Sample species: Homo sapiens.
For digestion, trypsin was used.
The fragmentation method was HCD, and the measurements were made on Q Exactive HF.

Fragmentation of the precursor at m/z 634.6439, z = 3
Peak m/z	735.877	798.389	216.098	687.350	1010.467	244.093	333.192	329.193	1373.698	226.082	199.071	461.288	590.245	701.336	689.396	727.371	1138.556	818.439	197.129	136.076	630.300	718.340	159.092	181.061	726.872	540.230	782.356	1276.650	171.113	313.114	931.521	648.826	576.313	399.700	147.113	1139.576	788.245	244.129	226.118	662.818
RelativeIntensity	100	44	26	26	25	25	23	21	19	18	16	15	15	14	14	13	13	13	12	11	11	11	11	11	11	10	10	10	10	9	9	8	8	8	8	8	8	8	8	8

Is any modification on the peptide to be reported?
No.

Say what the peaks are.
147.113 y1 +K, 333.192 y2 +W, 461.288 y3 +K, 576.313 y4 +D, 689.396 y5 +L, 818.439 y6 +E, 931.521 y7 +L, 1276.650 y10 +SEE, 1373.698 y11 +P, 687.350 y11++, 735.877 y12++ +P, 244.093 b2 +NE, 726.872 y12-H2O++, 226.082 b2-H2O, 313.114 b3-H2O, 216.098 a2, 244.129 int(DK), 540.230 int(PPSEE), 159.092 immonium W, 727.371 y12-H2O++ iso1

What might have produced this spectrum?
NESTPPSEELELDKWK (high)

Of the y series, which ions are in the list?
y1, y2, y3, y4, y5, y6, y7, y10, y11 and y12.

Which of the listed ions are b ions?
b2.

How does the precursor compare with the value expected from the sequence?
Against the calculated m/z of 634.6424, the error is +2.3 ppm.

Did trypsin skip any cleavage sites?
1, namely after K14.